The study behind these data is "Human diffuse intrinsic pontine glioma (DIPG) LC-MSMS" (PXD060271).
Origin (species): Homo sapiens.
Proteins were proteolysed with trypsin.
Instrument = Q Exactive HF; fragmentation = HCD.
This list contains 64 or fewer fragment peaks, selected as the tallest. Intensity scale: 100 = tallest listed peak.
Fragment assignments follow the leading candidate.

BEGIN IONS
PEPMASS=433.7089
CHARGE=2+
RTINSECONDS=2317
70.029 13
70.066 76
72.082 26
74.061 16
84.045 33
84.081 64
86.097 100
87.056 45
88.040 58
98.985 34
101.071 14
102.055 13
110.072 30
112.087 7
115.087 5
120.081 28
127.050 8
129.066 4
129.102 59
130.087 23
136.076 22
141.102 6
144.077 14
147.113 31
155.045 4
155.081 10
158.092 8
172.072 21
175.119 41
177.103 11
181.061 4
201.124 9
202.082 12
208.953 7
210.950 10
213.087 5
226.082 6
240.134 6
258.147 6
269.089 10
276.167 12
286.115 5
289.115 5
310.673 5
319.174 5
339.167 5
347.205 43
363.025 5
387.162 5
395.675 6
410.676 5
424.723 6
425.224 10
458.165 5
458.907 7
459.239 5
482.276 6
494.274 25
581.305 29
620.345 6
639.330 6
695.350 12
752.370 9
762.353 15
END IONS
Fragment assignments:
  175.119 y1 +R
  276.167 y2 +T
  347.205 y3 +A
  494.274 y4 +F
  581.305 y5 +S
  695.350 y6 +N
  752.370 y7 +G
  172.072 b2 +NG
  286.115 b3 +N
  158.092 y1-NH3
  155.045 b2-NH3
  269.089 b3-NH3
  87.056 a1
  144.077 a2
  74.061 imm. T
  112.087 imm. R-NH3
  120.081 imm. F
Putative IDs:
* NGNSFATR (confidence 99%)
Modifications: none; Monoisotopic mass: 865.4042 Da; Mass error: -1.1 ppm; Intensity explained: 29%; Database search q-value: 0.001; Neutral mass: 865.403 Da; Residues whose order the peaks leave open: none